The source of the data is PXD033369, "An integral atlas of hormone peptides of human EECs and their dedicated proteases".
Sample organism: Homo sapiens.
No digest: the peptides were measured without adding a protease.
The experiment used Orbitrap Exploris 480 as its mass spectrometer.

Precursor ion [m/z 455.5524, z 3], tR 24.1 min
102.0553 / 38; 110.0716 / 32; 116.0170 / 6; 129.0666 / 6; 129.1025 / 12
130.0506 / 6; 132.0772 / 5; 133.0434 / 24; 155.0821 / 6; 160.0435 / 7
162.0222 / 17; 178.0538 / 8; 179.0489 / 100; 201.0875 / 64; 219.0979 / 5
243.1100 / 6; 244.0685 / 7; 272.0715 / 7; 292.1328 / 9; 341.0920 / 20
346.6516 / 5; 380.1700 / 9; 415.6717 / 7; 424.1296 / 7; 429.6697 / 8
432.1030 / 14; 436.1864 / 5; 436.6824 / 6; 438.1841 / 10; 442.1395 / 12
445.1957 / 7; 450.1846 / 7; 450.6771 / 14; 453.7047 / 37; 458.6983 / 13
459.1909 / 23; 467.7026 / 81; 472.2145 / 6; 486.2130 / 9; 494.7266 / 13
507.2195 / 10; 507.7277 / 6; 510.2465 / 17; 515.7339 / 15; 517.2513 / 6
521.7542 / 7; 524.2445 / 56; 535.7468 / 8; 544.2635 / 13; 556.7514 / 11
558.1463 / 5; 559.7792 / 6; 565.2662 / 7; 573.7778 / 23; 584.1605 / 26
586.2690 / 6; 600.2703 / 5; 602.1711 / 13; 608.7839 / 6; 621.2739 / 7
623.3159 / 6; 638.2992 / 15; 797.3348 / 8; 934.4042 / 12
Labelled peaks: [(219.0979, "y_2+"), (243.1100, "b_2+"), (380.1700, "b_3+"), (797.3348, "b_7+"), (934.4042, "b_8+"), (467.7026, "b_8++"), (524.2445, "b_9++"), (573.7778, "b_10++"), (638.2992, "b_11++"), (201.0875, "y_2-H2O+"), (346.6516, "b_6-H2O++"), (458.6983, "b_8-H2O++"), (459.1909, "b_8-NH3++"), (515.7339, "b_9-NH3++"), (565.2662, "b_10-NH3++"), (102.0553, "immonium E"), (110.0716, "immonium H"), (133.0434, "immonium C(cam)")]
Suggested sequence: NQHLC[Carbamidomethyl]GSHLVEA
Estimated confidence: secure
Molecular formula: C56H89N19O19S | Calculated mass: 1363.6303 Da | Matched intensity: 45% | Cleavages seen: 7 of 11 | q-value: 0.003 | Neutral mass: 1363.635 Da